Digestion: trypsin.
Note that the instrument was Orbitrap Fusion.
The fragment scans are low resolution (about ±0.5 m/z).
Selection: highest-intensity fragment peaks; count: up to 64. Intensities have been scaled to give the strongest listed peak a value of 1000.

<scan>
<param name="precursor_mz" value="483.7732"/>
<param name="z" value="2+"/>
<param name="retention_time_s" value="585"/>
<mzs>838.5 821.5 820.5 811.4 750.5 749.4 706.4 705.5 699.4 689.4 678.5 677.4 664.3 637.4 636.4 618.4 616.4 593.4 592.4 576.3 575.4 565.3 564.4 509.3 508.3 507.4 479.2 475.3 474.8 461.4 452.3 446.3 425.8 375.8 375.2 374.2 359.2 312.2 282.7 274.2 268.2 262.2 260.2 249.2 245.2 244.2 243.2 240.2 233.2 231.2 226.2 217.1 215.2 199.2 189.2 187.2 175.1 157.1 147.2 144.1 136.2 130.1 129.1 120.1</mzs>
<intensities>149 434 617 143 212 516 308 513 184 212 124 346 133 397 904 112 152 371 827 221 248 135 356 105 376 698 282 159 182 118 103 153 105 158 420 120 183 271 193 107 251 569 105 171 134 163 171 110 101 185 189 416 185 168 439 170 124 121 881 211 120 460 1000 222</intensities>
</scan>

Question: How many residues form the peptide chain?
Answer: 8 residues.

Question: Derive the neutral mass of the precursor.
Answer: The value is 965.532 Da, the product of (m/z − 1.00728) and 2.

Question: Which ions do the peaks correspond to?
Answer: {"y1-H2O+": 129.1, "y1+": 147.2, "a2+": 240.2, "y2+": 262.2, "b2+": 268.2, "y3+": 375.2, "p-H2O++": 474.8, "b4+": 479.2, "b5-NH3+": 575.4, "b5+": 592.4, "b5+ isotope": 593.4, "y6+": 699.4, "b6+": 705.5, "b6+ isotope": 706.4, "b7+": 820.5, "y7-NH3+": 838.5}

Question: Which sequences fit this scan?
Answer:
1. [Gln->pyro-Glu]-QRPNIIDK - 99%

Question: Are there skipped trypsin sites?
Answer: Zero missed sites.

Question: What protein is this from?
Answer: Heat shock protein Hsp20 (Nmar_1708, A9A2S7), residues 78 to 85.